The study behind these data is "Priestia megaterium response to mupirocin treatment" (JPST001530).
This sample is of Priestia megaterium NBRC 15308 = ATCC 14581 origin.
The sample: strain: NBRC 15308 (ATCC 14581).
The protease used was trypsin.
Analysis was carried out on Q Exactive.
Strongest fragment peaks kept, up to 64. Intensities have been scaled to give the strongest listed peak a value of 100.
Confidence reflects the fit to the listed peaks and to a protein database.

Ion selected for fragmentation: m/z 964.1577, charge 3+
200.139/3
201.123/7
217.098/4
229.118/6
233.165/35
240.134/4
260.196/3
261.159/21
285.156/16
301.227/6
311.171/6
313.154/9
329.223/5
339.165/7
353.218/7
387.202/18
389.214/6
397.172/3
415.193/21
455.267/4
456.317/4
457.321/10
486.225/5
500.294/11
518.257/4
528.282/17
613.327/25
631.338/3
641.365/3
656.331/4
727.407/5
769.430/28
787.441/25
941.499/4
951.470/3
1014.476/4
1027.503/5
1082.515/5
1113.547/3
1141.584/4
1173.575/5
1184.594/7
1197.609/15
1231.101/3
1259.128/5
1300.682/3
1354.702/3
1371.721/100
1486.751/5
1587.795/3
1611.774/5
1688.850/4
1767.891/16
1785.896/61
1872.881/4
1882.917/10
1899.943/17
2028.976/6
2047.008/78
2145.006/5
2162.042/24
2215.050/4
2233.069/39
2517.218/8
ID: FLLGNLADFNPTTDAVAVEDLREVDR
Estimated confidence: confident
Also possible: none found
Elemental formula: C127H200N34O43 | Theoretical neutral mass: 2889.4509 Da | Bonds covered: 16 of 25 | Measured neutral mass: 2889.451 Da
Fragment annotation:
201.123 int VE-28
229.118 int VE
233.165 a(2)
261.159 b(2)
285.156 int LGN
389.214 y(3)
518.257 y(4)
528.282 b(5)-17
641.365 b(6)-17
769.430 y(6)-18
787.441 y(6)
1014.476 y(8)-17
1113.547 y(9)-17
1173.575 y(21)^2+
1300.682 y(11)
1354.702 y(12)-17
1371.721 y(12)
1486.751 y(13)
1587.795 y(14)
1688.850 y(15)
1767.891 y(16)-18
1785.896 y(16)
1882.917 y(17)-17
1899.943 y(17)
2047.008 y(18)
2145.006 y(19)-17
2162.042 y(19)
2215.050 y(20)-18
2233.069 y(20)
2517.218 y(23)